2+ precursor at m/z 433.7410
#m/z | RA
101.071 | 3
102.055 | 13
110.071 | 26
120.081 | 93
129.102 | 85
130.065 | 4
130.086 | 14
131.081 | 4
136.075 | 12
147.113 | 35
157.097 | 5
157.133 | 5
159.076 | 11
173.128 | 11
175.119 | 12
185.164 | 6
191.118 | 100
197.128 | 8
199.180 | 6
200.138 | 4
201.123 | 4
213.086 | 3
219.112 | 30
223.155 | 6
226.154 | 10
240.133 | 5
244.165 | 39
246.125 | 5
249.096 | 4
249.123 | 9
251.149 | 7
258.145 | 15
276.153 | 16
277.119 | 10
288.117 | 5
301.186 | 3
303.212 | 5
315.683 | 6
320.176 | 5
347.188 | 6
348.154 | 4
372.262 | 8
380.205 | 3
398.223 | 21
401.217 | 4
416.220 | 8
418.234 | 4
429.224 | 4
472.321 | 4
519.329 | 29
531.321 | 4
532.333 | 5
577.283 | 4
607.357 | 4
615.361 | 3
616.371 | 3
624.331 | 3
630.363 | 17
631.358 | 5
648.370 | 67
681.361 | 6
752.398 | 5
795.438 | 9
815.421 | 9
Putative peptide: AFEFKPK 99%
Mods: none
Elemental formula: C43H63N9O10
Calculated mass: 865.4698 Da
Explained intensity: 68%
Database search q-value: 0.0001
Peak identities: 102.055: imm(E), 120.081: imm(F), 129.102: y1-H2O, 130.086: y1-NH3, 147.113: y1, 191.118: a2, 219.112: b2, 226.154: y2-H2O, 244.165: y2, 249.123: internal FE-CO, 277.119: internal FE, 315.683: y5-H2O 2+, 348.154: b3, 372.262: y3, 398.223: y6 2+, 519.329: y4, 630.363: y5-H2O, 648.370: y5, 795.438: y6

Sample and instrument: Digested with trypsin. Acquisition details: instrument Orbitrap Exploris 480, fragmentation HCD.